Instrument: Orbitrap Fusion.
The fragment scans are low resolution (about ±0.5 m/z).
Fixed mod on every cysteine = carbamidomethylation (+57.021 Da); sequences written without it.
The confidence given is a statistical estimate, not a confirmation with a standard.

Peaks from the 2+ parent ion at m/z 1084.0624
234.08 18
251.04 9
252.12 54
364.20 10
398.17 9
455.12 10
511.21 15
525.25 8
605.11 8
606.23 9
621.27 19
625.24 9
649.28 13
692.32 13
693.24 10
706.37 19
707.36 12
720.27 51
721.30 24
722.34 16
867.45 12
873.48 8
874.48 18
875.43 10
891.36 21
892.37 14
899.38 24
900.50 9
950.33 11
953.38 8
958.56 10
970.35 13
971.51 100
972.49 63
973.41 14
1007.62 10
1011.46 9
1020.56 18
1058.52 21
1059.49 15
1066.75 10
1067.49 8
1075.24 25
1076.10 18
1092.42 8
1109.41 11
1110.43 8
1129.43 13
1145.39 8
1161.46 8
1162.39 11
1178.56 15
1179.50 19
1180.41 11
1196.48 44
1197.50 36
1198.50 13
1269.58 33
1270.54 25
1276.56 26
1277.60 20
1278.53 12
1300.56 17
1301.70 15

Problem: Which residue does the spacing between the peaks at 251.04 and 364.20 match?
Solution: Measured gap 113.16 versus residue mass 113.08: a match to leucine or isoleucine (L/I).

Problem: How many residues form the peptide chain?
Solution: It has 21 residues.

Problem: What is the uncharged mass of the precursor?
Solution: Evaluating 2 × (m/z − 1.00728) gives 2166.110 Da.

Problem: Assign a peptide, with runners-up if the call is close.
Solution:
#1 K[Label:13C(6)15N(2)]NLFNNQGNASPPAGPSNVPK[Label:13C(6)15N(2)], 99%

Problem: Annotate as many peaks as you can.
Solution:
y10	971.51
y10 iso1	972.49
y2	252.12
b11	1196.48
b11 iso1	1197.50
b12-17	1276.56
precursor-18^2	1075.24
y11	1058.52
b12-17 iso1	1277.60
b11-17	1179.50
y7	706.37
y9	874.48
b2-17 or y2-18	234.08
y14	1300.56
y11 iso1	1059.49
y14 iso1	1301.70
b4	511.21
b11-18	1178.56
y12	1129.43
y6	649.28
b7	867.45
b11-17 iso1	1180.41
b10	1109.41
y9 iso1	875.43
b3	364.20
b5	625.24
b2	251.04
b10 iso1	1110.43
b10-17	1092.42

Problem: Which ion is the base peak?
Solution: The ion y10 gives the peak at m/z 971.51; it corresponds to the last 10 residues (PPAGPSNVPK), charge 1+.

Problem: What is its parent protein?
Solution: FYN-binding protein 1 (FYB1, O15117), residues 36 to 56.

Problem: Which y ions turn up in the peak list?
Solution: y2, y6, y7, y9, y10, y11, y12 and y14.